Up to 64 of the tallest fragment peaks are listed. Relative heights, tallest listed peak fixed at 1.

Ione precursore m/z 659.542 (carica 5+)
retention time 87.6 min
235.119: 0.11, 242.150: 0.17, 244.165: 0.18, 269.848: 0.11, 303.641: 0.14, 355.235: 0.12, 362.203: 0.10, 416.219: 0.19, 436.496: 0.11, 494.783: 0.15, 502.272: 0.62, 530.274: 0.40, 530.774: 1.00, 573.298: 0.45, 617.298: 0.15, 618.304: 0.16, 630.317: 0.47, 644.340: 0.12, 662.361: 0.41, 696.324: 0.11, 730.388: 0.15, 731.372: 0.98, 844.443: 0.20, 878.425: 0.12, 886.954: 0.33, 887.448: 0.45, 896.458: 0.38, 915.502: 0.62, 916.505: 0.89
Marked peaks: 362.203: y4, 573.298: y6 +PN, 630.317: y7 +G, 731.372: y8 +T, 844.443: y9 +I, 235.119: b2 +HP, 662.361: b6, 644.340: b6-H2O
Peptide matches:
* HPLLSNPIANDLHFEHDTTAILITGPNTGGK	0.60
Precursor neutral mass: 3292.674 Da

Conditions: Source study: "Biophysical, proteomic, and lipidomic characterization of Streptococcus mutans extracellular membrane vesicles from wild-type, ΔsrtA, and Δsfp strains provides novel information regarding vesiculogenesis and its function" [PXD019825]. Species sampled: Streptococcus mutans serotype C. Streptococcus mutans wild type and deletion mutants of sortase A and the 4'-phosphopantetheinyl transferase Sfp were compared. These runs are the proteomes of cytoplasmic membrane preparations from each strain. The design tests how the gene deletions change the membrane proteome. Proteolytic enzyme: trypsin. The mass spectrometer was Q Exactive HF.